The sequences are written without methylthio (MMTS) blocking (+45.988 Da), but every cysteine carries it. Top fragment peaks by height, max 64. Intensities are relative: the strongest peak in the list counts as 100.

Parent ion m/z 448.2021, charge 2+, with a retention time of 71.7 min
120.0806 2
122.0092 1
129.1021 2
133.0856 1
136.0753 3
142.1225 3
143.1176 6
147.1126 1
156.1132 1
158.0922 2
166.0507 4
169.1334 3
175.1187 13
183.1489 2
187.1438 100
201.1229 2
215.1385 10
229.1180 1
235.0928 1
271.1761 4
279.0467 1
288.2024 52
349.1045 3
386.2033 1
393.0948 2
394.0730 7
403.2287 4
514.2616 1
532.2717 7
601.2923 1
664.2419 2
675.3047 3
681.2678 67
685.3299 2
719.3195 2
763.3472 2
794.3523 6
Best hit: TLCEDLR
ID confidence: 99%
PTMs: only the fixed ones; Formula: C35H62N10O13S2; Calculated mass: 894.3939 Da; Precursor mass error: -4.8 ppm; Matched intensity: 86%; Cleavages seen: 6 of 6; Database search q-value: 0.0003; Source protein: Putative rRNA methyltransferase (AXG93_1774s1070, A0A176W1Q6); Species: Marchantia polymorpha; Stretches of unproven order: none
Fragment matches: a2 (187.1438), y5 (681.2678), y2 (288.2024), y1 (175.1187), b2 (215.1385), internal CED (394.0730), y4 (532.2717), y6 (794.3523), y3 (403.2287), y2-17 (271.1761), y1-17 (158.0922), y5-17 (664.2419), internal DL-28 (201.1229), y3-17 (386.2033), internal CE (279.0467), internal DL (229.1180), y4-18 (514.2616)

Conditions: Derived from Marchantia polymorpha. Cleaved with trypsin. The instrument was Orbitrap Exploris 480, and the fragmentation method was HCD.